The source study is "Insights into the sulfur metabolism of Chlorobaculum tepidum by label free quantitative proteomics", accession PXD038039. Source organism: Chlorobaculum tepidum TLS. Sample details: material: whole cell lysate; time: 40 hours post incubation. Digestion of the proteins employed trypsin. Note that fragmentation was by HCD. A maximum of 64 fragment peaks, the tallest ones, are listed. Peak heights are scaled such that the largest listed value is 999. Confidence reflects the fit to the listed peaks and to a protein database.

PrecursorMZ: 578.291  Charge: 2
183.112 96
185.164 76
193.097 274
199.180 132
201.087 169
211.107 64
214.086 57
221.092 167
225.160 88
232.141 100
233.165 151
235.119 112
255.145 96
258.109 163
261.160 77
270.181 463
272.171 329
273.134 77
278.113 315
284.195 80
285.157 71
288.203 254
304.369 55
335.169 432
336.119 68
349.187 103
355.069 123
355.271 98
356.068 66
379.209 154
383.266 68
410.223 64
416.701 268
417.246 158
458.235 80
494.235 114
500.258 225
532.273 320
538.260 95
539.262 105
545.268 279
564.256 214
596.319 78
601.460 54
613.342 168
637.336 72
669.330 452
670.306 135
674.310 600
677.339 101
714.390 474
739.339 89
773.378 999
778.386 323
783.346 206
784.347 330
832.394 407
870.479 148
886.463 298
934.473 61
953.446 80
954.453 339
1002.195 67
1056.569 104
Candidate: [Gln->pyro-Glu]-QVIYHDELR
Match confidence: 99%
Runners-up: n/a
Calculated monoisotopic mass: 1154.5720 Da; Explained intensity: 23%; Source protein: Thiol:disulfide interchange protein DsbD (dsbD, Q8KDH5); Residues: 81-89; Organism: Chlorobaculum tepidum
Marked peaks: 288.203 -> y2, 417.246 -> y3, 532.273 -> y4, 669.330 -> y5, 335.169 -> y5(2+), 832.394 -> y6, 416.701 -> y6(2+), 211.107 -> b2, 739.339 -> b6, 193.097 -> b2-H2O, 183.112 -> a2
Probably mixed in: VGLIVESGEPR (2+), giving 270.181 -> b3, 272.171 -> y2, 383.266 -> b4, 458.235 -> y4, 545.268 -> y5, 674.310 -> y6, 773.378 -> y7, 886.463 -> y8, 1056.569 -> y10